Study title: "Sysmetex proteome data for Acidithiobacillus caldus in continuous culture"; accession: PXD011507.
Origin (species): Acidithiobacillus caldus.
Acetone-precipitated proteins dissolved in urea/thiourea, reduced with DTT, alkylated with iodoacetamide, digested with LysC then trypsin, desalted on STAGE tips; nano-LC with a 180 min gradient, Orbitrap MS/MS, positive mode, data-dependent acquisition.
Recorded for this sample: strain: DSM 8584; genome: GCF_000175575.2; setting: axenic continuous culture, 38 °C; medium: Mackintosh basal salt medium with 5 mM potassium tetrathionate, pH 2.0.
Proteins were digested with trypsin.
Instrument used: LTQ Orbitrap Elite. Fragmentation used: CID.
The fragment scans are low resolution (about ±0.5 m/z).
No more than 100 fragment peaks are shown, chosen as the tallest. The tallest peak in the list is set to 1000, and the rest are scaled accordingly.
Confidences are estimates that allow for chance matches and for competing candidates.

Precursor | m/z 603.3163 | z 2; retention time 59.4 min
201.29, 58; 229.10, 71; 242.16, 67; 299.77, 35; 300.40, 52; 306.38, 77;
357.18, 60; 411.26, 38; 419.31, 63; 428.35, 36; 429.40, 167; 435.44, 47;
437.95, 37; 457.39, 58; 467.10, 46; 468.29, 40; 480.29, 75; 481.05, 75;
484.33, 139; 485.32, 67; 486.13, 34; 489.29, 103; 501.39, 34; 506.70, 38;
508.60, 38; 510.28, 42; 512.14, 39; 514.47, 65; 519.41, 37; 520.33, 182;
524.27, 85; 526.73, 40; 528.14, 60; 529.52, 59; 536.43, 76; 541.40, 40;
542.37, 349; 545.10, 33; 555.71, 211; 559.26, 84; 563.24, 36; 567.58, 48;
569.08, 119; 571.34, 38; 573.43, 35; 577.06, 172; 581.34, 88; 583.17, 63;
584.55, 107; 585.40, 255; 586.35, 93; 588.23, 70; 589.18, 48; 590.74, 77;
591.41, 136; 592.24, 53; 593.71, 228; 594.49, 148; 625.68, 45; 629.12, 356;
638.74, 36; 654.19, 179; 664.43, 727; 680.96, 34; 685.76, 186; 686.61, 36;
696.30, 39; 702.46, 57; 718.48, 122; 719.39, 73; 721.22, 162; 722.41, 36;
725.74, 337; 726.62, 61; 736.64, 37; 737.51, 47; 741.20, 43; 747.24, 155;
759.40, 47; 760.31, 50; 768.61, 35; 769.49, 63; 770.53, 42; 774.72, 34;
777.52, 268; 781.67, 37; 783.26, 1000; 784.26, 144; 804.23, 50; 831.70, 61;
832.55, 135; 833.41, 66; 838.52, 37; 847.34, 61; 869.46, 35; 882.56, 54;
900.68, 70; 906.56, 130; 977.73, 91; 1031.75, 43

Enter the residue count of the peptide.
Length: 11 residues.

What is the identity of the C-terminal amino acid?
R = arginine.

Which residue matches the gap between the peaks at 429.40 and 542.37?
That is a gap of 112.97, so it matches leucine or isoleucine (L/I) (residue mass 113.08).

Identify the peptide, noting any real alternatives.
#1 DLAELGSTLMR (confidence 0.99)

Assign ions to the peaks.
306.38 → y2
419.31 → y3
520.33 → y4
664.43 → y6
777.52 → y7
906.56 → y8
489.29 → y9²⁺
229.10 → b2
429.40 → b4
542.37 → b5
411.26 → b4-H2O
524.27 → b5-H2O
581.34 → b6-H2O
769.49 → b8-H2O
882.56 → b9-H2O
201.29 → a2

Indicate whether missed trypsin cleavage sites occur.
It has none.